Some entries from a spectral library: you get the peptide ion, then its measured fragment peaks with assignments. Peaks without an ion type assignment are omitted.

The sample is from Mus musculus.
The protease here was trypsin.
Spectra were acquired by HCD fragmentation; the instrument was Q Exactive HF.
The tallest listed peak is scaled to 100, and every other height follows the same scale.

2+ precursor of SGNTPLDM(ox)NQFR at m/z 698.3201
m/z 120.081, Int. 18 = immonium F;
m/z 145.061, Int. 23 = b2;
m/z 175.119, Int. 29 = y1;
m/z 259.104, Int. 33 = b3;
m/z 322.186, Int. 15 = y2;
m/z 342.140, Int. 18 = b4-H2O;
m/z 360.151, Int. 38 = b4;
m/z 450.246, Int. 12 = y3;
m/z 486.750, Int. 12 = y8-CH4SO(2+);
m/z 518.748, Int. 44 = y8(2+);
m/z 564.289, Int. 16 = y4;
m/z 647.327, Int. 21 = y5-CH4SO;
m/z 711.325, Int. 17 = y5;
m/z 762.353, Int. 28 = y6-CH4SO;
m/z 826.348, Int. 26 = y6;
m/z 875.436, Int. 14 = y7-CH4SO;
m/z 939.438, Int. 16 = y7;
m/z 972.489, Int. 100 = y8-CH4SO;
m/z 1036.485, Int. 65 = y8
Assignment confidence: secure

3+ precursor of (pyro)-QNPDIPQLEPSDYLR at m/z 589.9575
m/z 136.076, Int. 38 = immonium Y;
m/z 175.119, Int. 36 = y1;
m/z 226.085, Int. 11 = b2;
m/z 326.170, Int. 12 = internal PDI;
m/z 339.203, Int. 36 = internal IPQ;
m/z 375.693, Int. 22 = y6(2+);
m/z 438.162, Int. 36 = b4;
m/z 451.268, Int. 23 = y3;
m/z 468.248, Int. 18 = internal PQLE;
m/z 566.296, Int. 11 = y4;
m/z 653.323, Int. 19 = y5;
m/z 750.377, Int. 100 = y6
Assignment confidence: secure